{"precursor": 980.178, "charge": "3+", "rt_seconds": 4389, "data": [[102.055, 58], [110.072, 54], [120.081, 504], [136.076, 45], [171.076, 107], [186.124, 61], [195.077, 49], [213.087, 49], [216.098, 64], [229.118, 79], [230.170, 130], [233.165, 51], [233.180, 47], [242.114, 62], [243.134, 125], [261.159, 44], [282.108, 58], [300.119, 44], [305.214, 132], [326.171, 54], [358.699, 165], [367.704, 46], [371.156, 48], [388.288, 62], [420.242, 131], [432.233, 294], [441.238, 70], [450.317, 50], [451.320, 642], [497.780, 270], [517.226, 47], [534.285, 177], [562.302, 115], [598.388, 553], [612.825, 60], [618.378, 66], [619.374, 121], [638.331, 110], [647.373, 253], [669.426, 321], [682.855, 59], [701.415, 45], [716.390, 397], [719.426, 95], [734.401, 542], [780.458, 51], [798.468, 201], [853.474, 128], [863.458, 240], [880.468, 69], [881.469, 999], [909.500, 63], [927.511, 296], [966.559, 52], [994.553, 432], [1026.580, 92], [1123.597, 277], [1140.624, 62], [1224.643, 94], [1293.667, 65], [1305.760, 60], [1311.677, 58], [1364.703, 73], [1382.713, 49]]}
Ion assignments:
b5	881.469
y1	451.320
y2	598.388
b4	734.401
imm F	120.081
b6	994.553
b4-H2O	716.390
y3	669.426
y5	927.511
b7	1123.597
b3	647.373
b5-H2O	863.458
y4	798.468
b2	534.285
tag ion	305.214
b1	420.242
a5	853.474
int IE	243.134
a3	619.374
y7-NH3²⁺	562.302
b8	1224.643
y6	1026.580
int LD	229.118
b10-H2O	1364.703
b9-H2O	1293.667
int TN	216.098
y5-H2O	909.500
y7	1140.624
y8-NH3²⁺	612.825
b9	1311.677
imm E	102.055
a6	966.559
int FI-CO	233.165
y4-H2O	780.458
b10	1382.713
int FI	261.159
Potential peptides:
1. (tmtpro)-N(deam)NLSFIETSALDSTNVEEAFK(tmtpro)	strong, 95%
PTMs: a TMTpro tag on the N-terminus, deamidation on N1 and a TMTpro tag on K21; Formula: C117[13C]14H206N26[15N]4O45; Calculated mass: 2937.5104 Da; Intensity explained: 77%; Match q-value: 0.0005; Source protein: Ras-related protein Rab-11B (RAB11B, Q15907); Location: 146-166; Organism: Homo sapiens

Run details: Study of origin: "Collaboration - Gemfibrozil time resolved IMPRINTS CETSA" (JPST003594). Species sampled: Homo sapiens. PC3 cells treated with gemfibrozil or DMSO, heat-challenged at several temperatures, soluble proteins digested, TMT16 labelled and pooled per temperature, fractionated offline, analysed on a Q Exactive. Experimental condition: strain: PC3; fraction: 7. Cleavage enzyme: trypsin. The instrument was Q Exactive, and the fragmentation method was HCD.